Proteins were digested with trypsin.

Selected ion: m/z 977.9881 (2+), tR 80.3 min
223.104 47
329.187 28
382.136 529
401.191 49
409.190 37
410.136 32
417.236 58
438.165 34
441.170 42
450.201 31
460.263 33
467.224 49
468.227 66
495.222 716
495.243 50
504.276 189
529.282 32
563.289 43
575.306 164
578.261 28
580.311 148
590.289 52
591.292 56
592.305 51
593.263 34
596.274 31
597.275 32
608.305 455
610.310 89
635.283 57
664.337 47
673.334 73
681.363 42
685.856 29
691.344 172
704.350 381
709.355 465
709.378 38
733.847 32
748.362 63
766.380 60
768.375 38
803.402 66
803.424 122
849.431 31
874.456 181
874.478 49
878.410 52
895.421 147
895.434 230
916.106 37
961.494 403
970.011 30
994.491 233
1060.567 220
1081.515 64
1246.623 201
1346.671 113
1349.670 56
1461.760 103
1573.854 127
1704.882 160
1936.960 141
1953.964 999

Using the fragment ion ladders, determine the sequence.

The precursor m/z of 977.9881 at charge 2+ translates to a neutral mass of 1953.962 Da.

With water plus a proton (19.018) as the starting point, the y ladder from the C-terminus reads:
y 504.276: +485.258 = a gap that this step does not resolve
y 575.306: +71.030 = A
y 704.350: +129.044 = E
y 803.424: +99.074 = V
y 874.456: +71.032 = A
y 961.494: +87.038 = S
y 1060.567: +99.073 = V
y 1246.623: +186.056 = a gap (could be A + D, or E + G, in either order)
y 1573.854: +327.231 = a gap that this step does not resolve
y 1704.882: +131.028 = M
Whole peptide (MH+) minus the last y ion: 250.09 = a gap (could be S + Y, in either order)

For the b series, read from the N-terminus and start from a proton (1.007):
b 382.136: +381.129 = a gap that this step does not resolve
b 495.222: +113.086 = L/I
b 608.305: +113.083 = L/I
b 709.355: +101.050 = T
b 766.380: +57.025 = G
b 895.421: +129.041 = E
b 994.491: +99.070 = V
b 1081.515: +87.024 = S

Putting the steps together: [250.09 Da]MLLTGEVSAVEA[485.258 Da]. This is not a full sequence. Mass does not tell L from I, so L stands for either.

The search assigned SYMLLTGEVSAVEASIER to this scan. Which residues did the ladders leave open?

SY accounts for the 250.09 gap (calc. 250.095).
SIER accounts for the 485.258 gap (calc. 485.260).
The whole peptide comes to 1953.972 Da, against 1953.962 measured.

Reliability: 0.99
Annotated peaks:
| m/z | ion |
|---|---|
| 504.276 | y_4 |
| 575.306 | y_5 |
| 704.350 | y_6 |
| 803.424 | y_7 |
| 874.456 | y_8 |
| 961.494 | y_9 |
| 1060.567 | y_10 |
| 1246.623 | y_12 |
| 1573.854 | y_15 |
| 1704.882 | y_16 |
| 382.136 | b_3 |
| 495.222 | b_4 |
| 608.305 | b_5 |
| 709.355 | b_6 |
| 766.380 | b_7 |
| 895.421 | b_8 |
| 994.491 | b_9 |
| 1081.515 | b_10 |
| 590.289 | b_5-H2O |
| 691.344 | b_6-H2O |
| 748.362 | b_7-H2O |
| 223.104 | a_2 |
| 580.311 | a_5 |
| 681.363 | a_6 |